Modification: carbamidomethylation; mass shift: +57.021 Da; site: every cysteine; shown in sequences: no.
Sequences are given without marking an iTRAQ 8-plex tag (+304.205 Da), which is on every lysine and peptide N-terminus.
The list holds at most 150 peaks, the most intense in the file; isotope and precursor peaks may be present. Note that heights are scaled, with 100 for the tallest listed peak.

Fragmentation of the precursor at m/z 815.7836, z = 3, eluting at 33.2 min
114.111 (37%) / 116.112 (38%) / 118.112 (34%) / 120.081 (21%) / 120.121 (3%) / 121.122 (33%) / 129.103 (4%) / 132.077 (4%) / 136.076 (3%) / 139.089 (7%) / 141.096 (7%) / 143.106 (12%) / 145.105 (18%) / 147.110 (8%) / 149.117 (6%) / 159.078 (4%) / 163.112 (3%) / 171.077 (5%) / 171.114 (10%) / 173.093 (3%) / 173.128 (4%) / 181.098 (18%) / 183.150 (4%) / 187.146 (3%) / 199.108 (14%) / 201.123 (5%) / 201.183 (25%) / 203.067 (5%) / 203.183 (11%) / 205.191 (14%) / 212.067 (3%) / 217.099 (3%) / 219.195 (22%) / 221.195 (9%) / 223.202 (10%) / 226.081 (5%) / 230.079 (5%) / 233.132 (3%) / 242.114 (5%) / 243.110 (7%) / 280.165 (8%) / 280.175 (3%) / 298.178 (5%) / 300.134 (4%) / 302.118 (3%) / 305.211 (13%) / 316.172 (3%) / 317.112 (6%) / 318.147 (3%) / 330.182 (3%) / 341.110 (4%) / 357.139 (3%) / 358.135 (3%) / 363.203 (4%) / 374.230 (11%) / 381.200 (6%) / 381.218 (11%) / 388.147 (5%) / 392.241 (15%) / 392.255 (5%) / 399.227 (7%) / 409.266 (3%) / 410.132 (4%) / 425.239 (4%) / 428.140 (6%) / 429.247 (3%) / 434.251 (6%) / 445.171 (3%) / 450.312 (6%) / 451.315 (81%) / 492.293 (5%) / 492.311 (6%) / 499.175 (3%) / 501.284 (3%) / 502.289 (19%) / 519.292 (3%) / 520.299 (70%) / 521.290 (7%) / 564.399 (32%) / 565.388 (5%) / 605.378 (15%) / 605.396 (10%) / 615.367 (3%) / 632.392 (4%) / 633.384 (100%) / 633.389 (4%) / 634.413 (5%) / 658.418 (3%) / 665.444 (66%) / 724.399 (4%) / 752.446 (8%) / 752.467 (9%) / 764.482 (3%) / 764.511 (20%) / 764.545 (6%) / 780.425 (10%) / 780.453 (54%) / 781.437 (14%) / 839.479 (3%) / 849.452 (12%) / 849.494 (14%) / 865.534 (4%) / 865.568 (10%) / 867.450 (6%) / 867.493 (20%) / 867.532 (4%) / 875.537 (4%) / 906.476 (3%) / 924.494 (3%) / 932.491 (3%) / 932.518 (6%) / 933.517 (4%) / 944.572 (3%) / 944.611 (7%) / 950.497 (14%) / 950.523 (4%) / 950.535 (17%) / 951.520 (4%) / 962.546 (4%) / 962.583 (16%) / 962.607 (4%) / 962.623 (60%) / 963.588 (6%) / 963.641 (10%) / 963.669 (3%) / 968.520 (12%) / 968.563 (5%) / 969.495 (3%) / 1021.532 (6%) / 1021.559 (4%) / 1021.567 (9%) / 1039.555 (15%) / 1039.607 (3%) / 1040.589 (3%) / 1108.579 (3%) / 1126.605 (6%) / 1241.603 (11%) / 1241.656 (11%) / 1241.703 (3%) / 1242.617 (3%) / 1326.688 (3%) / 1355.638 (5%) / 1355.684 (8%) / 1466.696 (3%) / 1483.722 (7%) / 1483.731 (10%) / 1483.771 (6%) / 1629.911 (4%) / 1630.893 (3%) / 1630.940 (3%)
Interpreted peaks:
reporter	114.111
reporter	116.112
reporter	118.112
reporter	120.121
reporter	121.122
int(AS)	159.078
int(PT-CO)	171.114
int(TA)	173.093
int(TV-CO)	173.128
int(PT-H2O)	181.098
int(PT)	199.108
int(TV)	201.123
int(SD)	203.067
int(DN)	230.079
int(NQ)	243.110
int(PTV-H2O)	280.165
int(PTV)	298.178
cleaved tag	305.211
int(DNQ)	358.135
int(ASDN)	388.147
b1	392.241
y1	451.315
a2	492.311
b2-H2O	502.289
b2	520.299
y2	564.399
a3	605.396
b3-H2O	615.367
b3	633.389
y3	665.444
y4	764.511
b4	780.453
y12-NH3²⁺	781.437
b5-H2O	849.494
y5	865.568
b5	867.493
y6-H2O	944.611
b6-H2O	950.523
b6-NH3	951.520
y6	962.623
b6	968.520
b7-H2O	1021.559
b7	1039.555
b8-H2O	1108.579
b8	1126.605
b9	1241.656
b10	1355.684
b11-NH3	1466.696
b11	1483.731
Match: SQIFSTASDNQPTVTIK
Match probability: 99%
Mods: only the fixed ones
Chemical formula: C93[13C]14H177N27[15N]2O35
Theoretical neutral mass: 2444.3372 Da
Error: -3.4 ppm
Explained intensity: 54%
Bonds covered: 16 of 16

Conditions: Source organism: Felis catus. Conditions of this sample: time: 7 days post-infection. Protein cleavage by trypsin. These spectra were measured on TripleTOF 5600.